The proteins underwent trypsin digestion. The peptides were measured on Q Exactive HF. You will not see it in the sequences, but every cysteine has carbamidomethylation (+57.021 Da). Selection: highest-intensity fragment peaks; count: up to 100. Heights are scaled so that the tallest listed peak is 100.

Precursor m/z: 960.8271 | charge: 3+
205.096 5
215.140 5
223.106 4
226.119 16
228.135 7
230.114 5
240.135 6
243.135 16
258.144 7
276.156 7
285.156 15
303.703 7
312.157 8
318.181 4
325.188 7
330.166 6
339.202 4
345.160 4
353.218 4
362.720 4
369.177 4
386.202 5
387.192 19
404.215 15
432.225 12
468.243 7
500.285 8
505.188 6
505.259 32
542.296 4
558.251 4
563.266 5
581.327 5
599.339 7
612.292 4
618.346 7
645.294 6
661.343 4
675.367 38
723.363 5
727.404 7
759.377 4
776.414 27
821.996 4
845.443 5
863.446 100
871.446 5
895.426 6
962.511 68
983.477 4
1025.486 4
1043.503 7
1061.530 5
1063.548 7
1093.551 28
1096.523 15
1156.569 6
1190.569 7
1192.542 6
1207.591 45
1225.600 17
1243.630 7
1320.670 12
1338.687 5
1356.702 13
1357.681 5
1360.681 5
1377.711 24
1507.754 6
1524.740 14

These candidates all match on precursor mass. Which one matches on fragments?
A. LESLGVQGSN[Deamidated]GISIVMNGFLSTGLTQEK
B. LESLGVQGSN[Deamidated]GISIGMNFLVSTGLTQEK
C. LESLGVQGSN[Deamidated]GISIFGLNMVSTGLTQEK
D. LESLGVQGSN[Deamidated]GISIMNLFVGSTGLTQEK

The answer is C.

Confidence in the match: 0.95
Assignments: 205.096: internal-FG, 215.140: a(2), 228.135: internal-VQ, 230.114: internal-TQ, 243.135: b(2), 258.144: y(2)-H2O, 276.156: y(2), 285.156: internal-GVQ, 312.157: b(3)-H2O, 318.181: internal-IFG, 330.166: b(3), 345.160: internal-NMV, 386.202: y(3)-H2O, 387.192: y(3)-NH3, 404.215: y(3), 432.225: y(8)(2+), 505.259: y(4), 581.327: b(6)-H2O, 599.339: b(6), 618.346: y(5), 675.367: y(6), 727.404: b(7), 759.377: y(7)-NH3, 776.414: y(7), 845.443: y(8)-H2O, 863.446: y(8), 871.446: b(9), 962.511: y(9), 1025.486: b(11)-H2O, 1043.503: b(11), 1093.551: y(10), 1156.569: b(12), 1190.569: y(11)-NH3, 1207.591: y(11), 1225.600: b(13)-H2O, 1243.630: b(13), 1320.670: y(12), 1338.687: b(14)-H2O, 1356.702: b(14), 1360.681: y(13)-NH3, 1377.711: y(13), 1507.754: y(14)-NH3